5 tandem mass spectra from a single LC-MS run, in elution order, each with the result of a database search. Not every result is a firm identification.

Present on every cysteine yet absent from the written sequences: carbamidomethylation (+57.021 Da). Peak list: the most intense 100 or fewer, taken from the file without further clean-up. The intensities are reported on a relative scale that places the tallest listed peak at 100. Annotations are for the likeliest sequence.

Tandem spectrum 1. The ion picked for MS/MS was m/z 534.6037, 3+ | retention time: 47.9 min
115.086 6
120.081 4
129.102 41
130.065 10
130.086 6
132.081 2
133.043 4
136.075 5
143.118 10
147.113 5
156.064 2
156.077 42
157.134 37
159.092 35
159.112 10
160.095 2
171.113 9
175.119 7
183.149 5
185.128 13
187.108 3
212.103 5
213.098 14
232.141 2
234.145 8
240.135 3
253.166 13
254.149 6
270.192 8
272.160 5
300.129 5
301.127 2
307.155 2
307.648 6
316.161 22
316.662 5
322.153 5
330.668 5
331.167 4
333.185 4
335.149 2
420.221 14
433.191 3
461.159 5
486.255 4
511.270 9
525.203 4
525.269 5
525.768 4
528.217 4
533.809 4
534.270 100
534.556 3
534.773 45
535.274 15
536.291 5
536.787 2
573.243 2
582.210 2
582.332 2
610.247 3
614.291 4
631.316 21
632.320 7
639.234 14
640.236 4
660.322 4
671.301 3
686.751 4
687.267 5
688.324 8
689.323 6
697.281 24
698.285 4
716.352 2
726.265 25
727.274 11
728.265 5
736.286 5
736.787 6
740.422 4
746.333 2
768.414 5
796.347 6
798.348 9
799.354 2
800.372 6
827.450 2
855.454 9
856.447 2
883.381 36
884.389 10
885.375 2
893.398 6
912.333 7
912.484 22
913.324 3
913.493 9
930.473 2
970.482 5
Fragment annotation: none made
Likeliest peptide: unknown

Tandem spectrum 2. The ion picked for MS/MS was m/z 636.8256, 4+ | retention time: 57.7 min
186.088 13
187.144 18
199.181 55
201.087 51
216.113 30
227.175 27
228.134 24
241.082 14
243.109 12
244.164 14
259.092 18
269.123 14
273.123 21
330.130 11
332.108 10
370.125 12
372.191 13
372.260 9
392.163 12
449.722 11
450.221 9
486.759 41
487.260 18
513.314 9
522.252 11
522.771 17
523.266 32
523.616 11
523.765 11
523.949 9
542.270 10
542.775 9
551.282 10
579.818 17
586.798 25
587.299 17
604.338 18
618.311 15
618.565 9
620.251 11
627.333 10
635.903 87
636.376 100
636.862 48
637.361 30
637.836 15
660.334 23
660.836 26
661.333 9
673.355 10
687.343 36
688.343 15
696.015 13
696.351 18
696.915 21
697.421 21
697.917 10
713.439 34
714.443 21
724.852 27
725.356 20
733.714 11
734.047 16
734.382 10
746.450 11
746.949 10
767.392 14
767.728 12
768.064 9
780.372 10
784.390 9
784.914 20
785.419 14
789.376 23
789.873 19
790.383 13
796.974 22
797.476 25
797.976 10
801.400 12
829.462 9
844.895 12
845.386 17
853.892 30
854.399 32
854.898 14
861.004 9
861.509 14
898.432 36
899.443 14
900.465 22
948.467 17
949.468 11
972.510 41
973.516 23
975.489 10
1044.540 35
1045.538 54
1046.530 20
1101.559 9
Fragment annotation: none made
Likeliest peptide: not identified

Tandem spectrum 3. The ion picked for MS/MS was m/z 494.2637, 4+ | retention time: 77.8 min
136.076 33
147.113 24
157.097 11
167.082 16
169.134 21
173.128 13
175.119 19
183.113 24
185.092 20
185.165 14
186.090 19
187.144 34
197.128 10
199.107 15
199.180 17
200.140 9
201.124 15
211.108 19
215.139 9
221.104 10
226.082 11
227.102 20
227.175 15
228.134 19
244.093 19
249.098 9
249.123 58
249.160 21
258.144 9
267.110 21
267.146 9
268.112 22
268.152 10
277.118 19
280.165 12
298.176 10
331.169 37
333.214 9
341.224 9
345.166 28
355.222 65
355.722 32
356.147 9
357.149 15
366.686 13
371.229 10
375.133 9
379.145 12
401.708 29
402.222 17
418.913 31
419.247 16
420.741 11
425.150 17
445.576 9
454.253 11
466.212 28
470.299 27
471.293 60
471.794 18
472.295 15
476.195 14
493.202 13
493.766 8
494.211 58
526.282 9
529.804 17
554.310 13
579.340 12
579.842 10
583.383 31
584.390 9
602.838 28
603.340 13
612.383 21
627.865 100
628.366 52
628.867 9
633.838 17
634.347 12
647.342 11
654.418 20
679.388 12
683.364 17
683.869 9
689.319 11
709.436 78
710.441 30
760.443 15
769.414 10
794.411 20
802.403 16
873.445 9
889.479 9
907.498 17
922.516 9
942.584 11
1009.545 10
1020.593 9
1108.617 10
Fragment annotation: none made
Likeliest peptide: no peptide assigned

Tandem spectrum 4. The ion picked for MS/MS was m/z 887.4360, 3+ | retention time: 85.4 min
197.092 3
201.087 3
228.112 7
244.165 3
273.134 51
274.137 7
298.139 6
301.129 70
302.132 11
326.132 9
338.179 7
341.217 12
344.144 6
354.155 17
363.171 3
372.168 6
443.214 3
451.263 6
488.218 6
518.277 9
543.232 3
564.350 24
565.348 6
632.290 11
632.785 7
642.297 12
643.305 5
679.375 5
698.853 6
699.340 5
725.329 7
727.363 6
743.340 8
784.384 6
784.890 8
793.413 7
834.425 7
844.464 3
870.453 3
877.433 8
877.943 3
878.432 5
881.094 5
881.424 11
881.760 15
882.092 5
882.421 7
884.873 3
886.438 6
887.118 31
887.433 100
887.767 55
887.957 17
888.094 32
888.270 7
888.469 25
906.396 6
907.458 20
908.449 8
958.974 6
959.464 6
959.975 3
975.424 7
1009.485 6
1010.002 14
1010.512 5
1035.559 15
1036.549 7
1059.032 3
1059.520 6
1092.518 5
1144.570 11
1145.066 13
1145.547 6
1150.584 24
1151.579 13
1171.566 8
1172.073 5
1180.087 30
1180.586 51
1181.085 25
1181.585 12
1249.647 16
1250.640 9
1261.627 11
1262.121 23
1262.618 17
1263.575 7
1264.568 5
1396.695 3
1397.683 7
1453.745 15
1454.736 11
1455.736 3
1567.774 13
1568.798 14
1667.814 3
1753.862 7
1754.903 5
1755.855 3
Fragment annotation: none made
Likeliest peptide: no reliable match

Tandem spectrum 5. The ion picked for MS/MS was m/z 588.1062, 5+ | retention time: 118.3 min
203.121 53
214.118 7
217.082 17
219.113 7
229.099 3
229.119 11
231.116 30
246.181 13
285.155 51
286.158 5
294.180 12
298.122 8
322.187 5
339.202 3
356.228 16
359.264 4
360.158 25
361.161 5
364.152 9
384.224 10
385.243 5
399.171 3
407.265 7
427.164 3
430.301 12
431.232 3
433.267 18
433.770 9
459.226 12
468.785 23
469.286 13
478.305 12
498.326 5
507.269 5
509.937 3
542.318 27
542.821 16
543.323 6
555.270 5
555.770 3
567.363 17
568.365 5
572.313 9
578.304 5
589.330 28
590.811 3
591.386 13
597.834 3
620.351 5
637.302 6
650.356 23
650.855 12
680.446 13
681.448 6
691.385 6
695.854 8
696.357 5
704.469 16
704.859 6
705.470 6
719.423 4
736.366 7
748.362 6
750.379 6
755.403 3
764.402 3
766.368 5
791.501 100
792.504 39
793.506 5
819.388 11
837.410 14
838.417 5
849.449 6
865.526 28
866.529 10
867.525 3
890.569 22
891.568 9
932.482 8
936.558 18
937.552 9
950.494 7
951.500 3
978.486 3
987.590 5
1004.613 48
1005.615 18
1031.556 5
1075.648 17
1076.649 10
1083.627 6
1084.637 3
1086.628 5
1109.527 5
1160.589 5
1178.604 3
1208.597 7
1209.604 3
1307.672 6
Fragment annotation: none made
Likeliest peptide: unknown

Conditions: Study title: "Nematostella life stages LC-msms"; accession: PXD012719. The sample analysed here came from Nematostella vectensis. The sample was digested using trypsin. For these measurements the instrument was Q Exactive and fragmentation was done by HCD.